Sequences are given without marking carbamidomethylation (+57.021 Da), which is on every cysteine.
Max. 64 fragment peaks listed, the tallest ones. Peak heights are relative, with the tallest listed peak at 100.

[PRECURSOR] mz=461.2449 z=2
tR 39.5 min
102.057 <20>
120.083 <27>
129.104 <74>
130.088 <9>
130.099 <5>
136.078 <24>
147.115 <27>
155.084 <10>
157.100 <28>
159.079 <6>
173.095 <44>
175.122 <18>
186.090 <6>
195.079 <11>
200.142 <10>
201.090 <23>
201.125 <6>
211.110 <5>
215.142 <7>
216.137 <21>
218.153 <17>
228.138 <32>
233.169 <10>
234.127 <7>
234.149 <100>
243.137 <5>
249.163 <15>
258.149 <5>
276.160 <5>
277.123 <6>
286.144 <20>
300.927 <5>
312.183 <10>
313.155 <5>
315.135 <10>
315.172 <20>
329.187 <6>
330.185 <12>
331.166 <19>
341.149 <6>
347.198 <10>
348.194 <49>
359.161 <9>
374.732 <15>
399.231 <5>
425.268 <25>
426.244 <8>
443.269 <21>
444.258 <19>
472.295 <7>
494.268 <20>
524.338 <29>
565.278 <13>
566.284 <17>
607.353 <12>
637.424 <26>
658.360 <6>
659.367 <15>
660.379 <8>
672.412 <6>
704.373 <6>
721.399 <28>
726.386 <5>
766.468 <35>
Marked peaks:
Imm-E 102.057
Imm-F 120.083
y1-H2O 129.104
y1-NH3 130.088
y1 147.115
a2 173.095
y2-H2O 200.142
b2 201.090
y2-NH3 201.125
y2 218.153
b3 315.135
y3-H2O 329.187
y3 347.198
y4 494.268
y5 607.353
y6-NH3 704.373
y6 721.399
Putative IDs:
1. AENLFEAK (secure, 99%)
Mass error: +16.2 ppm | Explained intensity: 32% | Bonds covered: 6 of 7 | Species: Brochothrix thermosphacta

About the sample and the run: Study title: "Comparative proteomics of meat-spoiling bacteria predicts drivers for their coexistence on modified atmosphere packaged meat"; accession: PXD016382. Conditions of this sample: material: bacterial cells; medium: meat simulation medium; time: exponential growth phase. enzyme=trypsin. Fragmentation: HCD; instrument: Q Exactive HF-X.